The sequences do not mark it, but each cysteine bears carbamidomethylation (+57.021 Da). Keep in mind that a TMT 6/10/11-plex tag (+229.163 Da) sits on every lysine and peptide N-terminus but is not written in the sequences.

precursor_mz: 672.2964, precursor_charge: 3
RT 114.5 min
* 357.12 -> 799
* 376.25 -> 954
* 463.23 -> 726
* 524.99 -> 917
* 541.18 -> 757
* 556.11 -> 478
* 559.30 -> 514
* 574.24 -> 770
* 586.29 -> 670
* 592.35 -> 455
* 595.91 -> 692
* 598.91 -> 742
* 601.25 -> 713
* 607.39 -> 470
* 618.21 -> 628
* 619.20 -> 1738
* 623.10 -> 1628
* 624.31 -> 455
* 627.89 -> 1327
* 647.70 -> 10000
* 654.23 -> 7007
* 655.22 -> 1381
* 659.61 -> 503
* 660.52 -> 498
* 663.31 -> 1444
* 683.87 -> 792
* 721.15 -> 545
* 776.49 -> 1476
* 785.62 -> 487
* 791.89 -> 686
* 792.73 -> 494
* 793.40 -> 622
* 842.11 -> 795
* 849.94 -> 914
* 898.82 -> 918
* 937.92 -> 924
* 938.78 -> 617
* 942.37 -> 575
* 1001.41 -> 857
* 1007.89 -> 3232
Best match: FFDS[Phospho]EDEDFEILSL [weak]
Assigned peaks: 574.24 [y5], 598.91 [b8-H3PO4++], 647.70 [b8++], 793.40 [b11-H3PO4++], 849.94 [b12-H3PO4++], 898.82 [b12++], 942.37 [b13++]

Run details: In terms of species, the sample is from Homo sapiens. Conditions of this sample: strain: HEK293T; material: cells; extract: phosphopeptide enrichment (Fe-NTA); fraction: 3. The digestion used trypsin. Measured on Orbitrap Fusion Lumos (CID). Expect fragment mass errors of up to 0.5 m/z.